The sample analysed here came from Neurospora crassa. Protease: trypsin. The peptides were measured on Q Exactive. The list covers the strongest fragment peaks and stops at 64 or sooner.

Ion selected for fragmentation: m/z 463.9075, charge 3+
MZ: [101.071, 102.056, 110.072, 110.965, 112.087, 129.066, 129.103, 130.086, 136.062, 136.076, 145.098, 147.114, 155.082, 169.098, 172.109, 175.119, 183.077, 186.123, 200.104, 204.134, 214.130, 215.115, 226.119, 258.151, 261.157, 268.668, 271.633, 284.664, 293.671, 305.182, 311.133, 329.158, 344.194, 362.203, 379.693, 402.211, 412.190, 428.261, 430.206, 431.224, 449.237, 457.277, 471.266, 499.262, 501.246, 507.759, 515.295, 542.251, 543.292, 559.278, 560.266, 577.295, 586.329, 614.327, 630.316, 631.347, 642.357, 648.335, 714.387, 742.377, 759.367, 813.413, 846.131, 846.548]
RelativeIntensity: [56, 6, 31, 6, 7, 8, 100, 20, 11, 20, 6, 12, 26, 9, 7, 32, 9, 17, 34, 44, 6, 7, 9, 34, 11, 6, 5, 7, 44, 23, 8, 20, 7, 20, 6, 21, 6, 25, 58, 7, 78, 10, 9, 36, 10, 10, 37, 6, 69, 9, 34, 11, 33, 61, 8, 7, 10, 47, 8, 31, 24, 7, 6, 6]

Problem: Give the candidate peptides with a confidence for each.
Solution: GRDTIAQAQSGTGK
Confidence: almost certain, 99%

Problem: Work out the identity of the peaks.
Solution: 101.071 [Q immonium] | 112.087 [R-17 immonium] | 129.103 [y1-18] | 130.086 [y1-17] | 147.114 [y1] | 172.109 [AQ-28 internal] | 186.123 [y2-18] | 200.104 [AQ internal] | 204.134 [y2] | 214.130 [b2] | 305.182 [y3] | 329.158 [b3] | 344.194 [y4-18] | 362.203 [y4] | 379.693 [y8-18(2+)] | 402.211 [a4] | 412.190 [b4-18] | 430.206 [b4] | 431.224 [y5-18] | 449.237 [y5] | 515.295 [a5] | 543.292 [b5] | 559.278 [y6-18] | 560.266 [y6-17] | 577.295 [y6] | 586.329 [a6] | 614.327 [b6] | 630.316 [y7-18] | 648.335 [y7] | 714.387 [a7] | 742.377 [b7] | 759.367 [y8-17] | 813.413 [b8]

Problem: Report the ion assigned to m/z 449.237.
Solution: Ion: y5. m/z: 449.237. Corresponds to the last 5 residues (SGTGK), charge 1+.

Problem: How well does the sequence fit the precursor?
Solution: Calculated m/z: 463.9075; error: -0.1 ppm.